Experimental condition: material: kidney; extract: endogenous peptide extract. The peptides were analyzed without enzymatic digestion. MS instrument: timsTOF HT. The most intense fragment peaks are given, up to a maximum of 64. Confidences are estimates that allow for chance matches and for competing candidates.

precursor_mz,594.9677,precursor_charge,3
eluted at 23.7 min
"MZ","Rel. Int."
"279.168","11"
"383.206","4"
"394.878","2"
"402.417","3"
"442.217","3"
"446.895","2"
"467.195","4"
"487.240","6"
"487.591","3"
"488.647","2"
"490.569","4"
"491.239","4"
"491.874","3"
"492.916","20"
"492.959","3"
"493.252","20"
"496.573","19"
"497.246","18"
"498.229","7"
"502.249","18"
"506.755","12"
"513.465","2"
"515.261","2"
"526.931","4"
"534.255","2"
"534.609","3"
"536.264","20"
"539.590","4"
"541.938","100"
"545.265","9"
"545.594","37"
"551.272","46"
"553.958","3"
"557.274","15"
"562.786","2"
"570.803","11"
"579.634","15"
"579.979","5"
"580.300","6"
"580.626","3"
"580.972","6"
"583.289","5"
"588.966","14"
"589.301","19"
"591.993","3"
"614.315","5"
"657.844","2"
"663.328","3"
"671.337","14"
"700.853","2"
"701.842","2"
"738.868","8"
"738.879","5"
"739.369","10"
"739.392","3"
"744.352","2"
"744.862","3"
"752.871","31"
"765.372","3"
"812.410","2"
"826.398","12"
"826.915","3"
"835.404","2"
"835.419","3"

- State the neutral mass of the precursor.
  Computed: 1781.881 Da. Method: (m/z − 1.00728) × 3.

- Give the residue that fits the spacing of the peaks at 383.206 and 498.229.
  The interval measures 115.023 and matches aspartate (D), residue mass 115.027.

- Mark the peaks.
  279.168 [y2], 383.206 [b3], 498.229 [b4], 506.755 [b8^2+], 570.803 [b9^2+], 588.966 [parent-18^3+], 589.301 [parent-17^3+], 614.315 [b10^2+], 671.337 [b11^2+], 700.853 [y11^2+], 744.352 [b12-17^2+], 752.871 [b12^2+], 765.372 [y12^2+], 826.398 [b13^2+]

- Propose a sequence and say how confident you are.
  {"PREDRATWKSNYFL": "very high, 99%"}

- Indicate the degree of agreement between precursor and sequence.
  Calc. m/z 594.9689, error -2.0 ppm.

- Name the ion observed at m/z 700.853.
  m/z 700.853 = y11^2+; the last 11 residues (DRATWKSNYFL), charge 2+.

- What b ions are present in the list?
  b3, b4, b8, b9, b10, b11, b12 and b13.